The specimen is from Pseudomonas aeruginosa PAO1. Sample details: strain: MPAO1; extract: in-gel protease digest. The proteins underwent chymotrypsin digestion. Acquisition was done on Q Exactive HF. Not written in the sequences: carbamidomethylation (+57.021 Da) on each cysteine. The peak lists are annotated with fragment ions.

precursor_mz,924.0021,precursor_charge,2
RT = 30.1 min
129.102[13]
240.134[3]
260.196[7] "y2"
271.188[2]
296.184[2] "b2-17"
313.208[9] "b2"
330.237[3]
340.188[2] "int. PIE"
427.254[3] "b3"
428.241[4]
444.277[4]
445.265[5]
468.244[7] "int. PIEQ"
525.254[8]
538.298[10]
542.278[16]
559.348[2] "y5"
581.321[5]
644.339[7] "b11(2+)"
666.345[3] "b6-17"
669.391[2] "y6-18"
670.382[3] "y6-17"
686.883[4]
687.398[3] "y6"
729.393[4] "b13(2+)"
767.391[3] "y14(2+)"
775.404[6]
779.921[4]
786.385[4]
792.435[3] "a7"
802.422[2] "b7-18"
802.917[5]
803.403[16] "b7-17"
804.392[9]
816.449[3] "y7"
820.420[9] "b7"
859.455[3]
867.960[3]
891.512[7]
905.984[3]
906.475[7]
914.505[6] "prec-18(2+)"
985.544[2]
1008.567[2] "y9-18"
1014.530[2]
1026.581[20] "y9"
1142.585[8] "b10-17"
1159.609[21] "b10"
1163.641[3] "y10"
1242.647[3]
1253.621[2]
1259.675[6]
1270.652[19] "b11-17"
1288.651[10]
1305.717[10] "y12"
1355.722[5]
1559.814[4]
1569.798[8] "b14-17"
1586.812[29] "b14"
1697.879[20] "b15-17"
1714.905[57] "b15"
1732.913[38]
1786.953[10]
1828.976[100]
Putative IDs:
1) RRNNAAHPIEQIGEKL selected as M+1, 0.90
Share of listed intensity explained: 49% | Backbone bonds with an ion: 11 of 15 | Protein: Ketol-acid reductoisomerase (NADP(+)) (ilvC, Q9HVA2) | Location: 305-320 | Order taken from the database: P8-I9, I12-G13